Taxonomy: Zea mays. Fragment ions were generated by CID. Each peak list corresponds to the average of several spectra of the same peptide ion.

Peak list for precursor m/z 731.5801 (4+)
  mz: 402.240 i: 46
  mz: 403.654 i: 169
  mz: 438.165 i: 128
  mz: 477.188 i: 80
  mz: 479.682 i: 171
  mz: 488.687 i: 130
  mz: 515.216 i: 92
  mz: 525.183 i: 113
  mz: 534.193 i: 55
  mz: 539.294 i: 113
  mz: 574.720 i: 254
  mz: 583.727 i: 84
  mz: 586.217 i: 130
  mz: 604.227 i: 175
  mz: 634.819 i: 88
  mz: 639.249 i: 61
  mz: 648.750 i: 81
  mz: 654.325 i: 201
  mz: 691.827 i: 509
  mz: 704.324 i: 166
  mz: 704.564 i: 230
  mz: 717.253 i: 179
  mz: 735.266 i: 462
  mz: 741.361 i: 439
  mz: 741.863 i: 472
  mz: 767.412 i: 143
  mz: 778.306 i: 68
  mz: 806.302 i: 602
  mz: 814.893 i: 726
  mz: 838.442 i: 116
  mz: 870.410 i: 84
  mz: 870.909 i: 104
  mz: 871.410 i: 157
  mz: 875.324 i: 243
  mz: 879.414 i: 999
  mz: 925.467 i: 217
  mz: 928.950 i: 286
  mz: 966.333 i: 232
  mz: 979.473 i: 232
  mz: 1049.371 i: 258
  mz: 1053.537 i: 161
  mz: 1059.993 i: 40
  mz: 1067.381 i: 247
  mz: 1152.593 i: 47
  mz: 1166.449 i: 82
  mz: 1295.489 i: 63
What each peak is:
  402.240 y3
  539.294 y4
  654.325 y5
  767.412 y6
  838.442 y7
  925.467 y8
  1053.537 y9
  1152.593 y10
  691.827 y12++
  741.361 y13++
  814.893 y14++
  879.414 y15++
  928.950 y16++
  979.473 y17++
  604.227 b5
  735.266 b6
  806.302 b7
  403.654 b7++
  966.333 b8
  1067.381 b9
  534.193 b9++
  1166.449 b10
  583.727 b10++
  1295.489 b11
  870.410 y15-H2O++
  870.909 y15-NH3++
  586.217 b5-H2O
  717.253 b6-H2O
  1049.371 b9-H2O
  525.183 b9-H2O++
  574.720 b10-H2O++
  639.249 b11-H2O++
  778.306 a7
  477.188 int. FVDD
  741.863 y13++ 13C
  871.410 y15-NH3++ 13C
Shortlist:
1. HEYSSMAC(+57.02)TVEFVDDVQSAIDHINR (confident, 99%)
Modifications: carbamidomethylation on C8
Intensity explained: 86%
Order not shown by the fragments: H1-S5, I23-R25